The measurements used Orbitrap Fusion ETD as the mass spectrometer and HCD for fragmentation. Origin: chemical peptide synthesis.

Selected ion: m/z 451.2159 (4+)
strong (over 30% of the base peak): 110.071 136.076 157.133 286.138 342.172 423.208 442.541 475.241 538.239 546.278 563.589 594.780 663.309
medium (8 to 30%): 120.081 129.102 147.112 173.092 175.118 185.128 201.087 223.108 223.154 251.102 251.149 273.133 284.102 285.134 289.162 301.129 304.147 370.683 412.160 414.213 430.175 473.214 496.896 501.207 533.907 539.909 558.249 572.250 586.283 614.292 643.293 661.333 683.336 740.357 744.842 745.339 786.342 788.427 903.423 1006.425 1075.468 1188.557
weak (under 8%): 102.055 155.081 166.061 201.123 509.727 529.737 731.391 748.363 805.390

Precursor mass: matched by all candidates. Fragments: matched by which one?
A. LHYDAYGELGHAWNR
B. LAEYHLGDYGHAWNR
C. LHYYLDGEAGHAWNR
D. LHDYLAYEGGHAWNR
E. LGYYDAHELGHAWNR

B

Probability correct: 99%
Assignments:
y4	546.278
imm H	110.071
y10 2+	594.780
y9 2+	538.239
y14 3+	563.589
y5 2+	342.172
y3	475.241
y11 3+	442.541
imm Y	136.076
a2	157.133
y11 2+	663.309
internal LGD	286.138
y12 3+	496.896
internal YH	301.129
internal AEYH	501.207
y6	740.357
y9	1075.468
internal AE-CO	173.092
internal AE	201.087
y5	683.336
internal HL	251.149
b2	185.128
b5	614.292
internal EYH	430.175
internal HL-CO	223.154
y2	289.162
y6 2+	370.683
y1	175.118
internal EYH-H2O	412.160
y12 2+ isotope	745.339
y12 2+	744.842
y13 3+	539.909
internal YH-CO	273.133
internal YHL	414.213
y10	1188.557
y7	903.423
y8 2+	509.727
imm E	102.055